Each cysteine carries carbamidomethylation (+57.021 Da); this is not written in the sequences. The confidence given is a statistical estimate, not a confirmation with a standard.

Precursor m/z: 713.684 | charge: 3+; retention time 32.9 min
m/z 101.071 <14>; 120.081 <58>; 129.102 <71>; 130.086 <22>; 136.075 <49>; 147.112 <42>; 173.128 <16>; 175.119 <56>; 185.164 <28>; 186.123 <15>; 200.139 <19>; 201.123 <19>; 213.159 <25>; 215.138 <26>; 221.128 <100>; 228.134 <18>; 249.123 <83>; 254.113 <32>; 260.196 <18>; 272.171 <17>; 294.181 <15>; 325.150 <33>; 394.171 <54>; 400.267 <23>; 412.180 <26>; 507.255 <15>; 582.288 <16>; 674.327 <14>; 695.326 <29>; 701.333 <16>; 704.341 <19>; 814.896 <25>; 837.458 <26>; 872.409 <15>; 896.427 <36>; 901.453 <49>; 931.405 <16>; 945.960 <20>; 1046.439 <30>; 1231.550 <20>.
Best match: TFVYGAVGIGKN[+0.9840]DAN[+0.9840]DDKPR (98%)
Modifications: deamidation on N12 and deamidation on N15; Precursor neutral mass: 2138.030 Da; Order not shown by the fragments: T1-F2, G5-V7, G8-I9, G10-K11, D13-D17
Assignments: 221.128: a2; 249.123: b2; 120.081: immonium F; 175.119: y1; 136.075: immonium Y; 896.427: y17^2+; 1046.439: y9; 814.896: y16^2+; 400.267: y3; 1231.550: y11; 945.960: y18^2+; 228.134: internal-GAV; 272.171: y2; 701.333: y13^2+; 931.405: y8; 186.123: internal-GK

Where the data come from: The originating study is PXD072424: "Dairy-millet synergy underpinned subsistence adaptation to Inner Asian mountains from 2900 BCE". Recorded for this sample: organism: Homo sapiens; material: dental calculus; extract: EDTA demineralization, FASP tryptic digest. Digestion enzyme: trypsin. Spectra were acquired on Q Exactive HF.